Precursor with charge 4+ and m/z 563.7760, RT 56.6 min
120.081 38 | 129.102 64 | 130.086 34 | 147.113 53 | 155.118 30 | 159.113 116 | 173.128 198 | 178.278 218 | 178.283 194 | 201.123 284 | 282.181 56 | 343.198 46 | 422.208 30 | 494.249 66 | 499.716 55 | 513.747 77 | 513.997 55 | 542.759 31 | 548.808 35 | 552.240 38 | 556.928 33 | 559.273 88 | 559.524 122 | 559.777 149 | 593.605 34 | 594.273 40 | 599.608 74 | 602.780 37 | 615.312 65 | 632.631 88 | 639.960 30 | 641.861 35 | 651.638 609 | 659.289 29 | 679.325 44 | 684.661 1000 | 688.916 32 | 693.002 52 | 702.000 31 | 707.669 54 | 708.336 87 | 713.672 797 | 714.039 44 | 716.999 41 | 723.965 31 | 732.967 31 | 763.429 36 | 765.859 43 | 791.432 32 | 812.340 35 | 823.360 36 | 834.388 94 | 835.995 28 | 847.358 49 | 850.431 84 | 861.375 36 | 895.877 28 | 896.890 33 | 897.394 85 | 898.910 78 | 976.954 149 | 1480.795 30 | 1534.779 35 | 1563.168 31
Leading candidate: LSVGVEHADDLEHDFEQALK (0.99)
PTMs: none
Formula: C98H150N26O35
Theoretical neutral mass: 2251.0757 Da
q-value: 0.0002
Protein match: Cystathionine beta-lyase MetC (metC, O31632)
Residues: 363-382
Taxon: Bacillus subtilis
Stretches of unproven order: A8-D10, L11-E12, D14-L19
Explained peaks: 147.113 is y1 +K | 850.431 is y7 | 494.249 is y8^2+ +H | 615.312 is y10^2+ +LE | 765.859 is y13^2+ +ADD | 834.388 is y14^2+ +H | 898.910 is y15^2+ +E | 599.608 is y15^3+ | 632.631 is y16^3+ +V | 976.954 is y17^2+ +G | 651.638 is y17^3+ | 684.661 is y18^3+ +V | 513.747 is y18^4+ | 713.672 is y19^3+ +S | 201.123 is b2 +LS | 129.102 is y1-H2O | 130.086 is y1-NH3 | 282.181 is b3-H2O | 559.777 is b11-H2O^2+ | 173.128 is a2 | 559.273 is precursor-H2O^4+ | 559.524 is precursor-NH3^4+ | 343.198 is internal SVGV | 120.081 is imm. F | 513.997 is y18^4+ M+1

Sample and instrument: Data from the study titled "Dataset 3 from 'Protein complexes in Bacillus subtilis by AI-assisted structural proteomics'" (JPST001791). The sample material stems from Bacillus subtilis subsp. subtilis str. 168. In-cell crosslinking mass spectrometry with the cleavable crosslinker DSSO was used to map protein-protein interactions in Bacillus subtilis. For this dataset the soluble proteome of crosslinked cells was separated by protein size exclusion chromatography into pools, each digested, with crosslinked peptides enriched and fractionated by cation exchange and peptide size exclusion chromatography before LC-MS; results were used to validate AlphaFold-Multimer models. Conditions of this sample: strain: 168; material: cells, soluble proteome; treatment: in-cell crosslinking with DSSO; extract: crosslinked peptides enriched by cation exchange and size exclusion chromatography. Cleavage enzyme: trypsin. Note that the instrument was Orbitrap Fusion Lumos.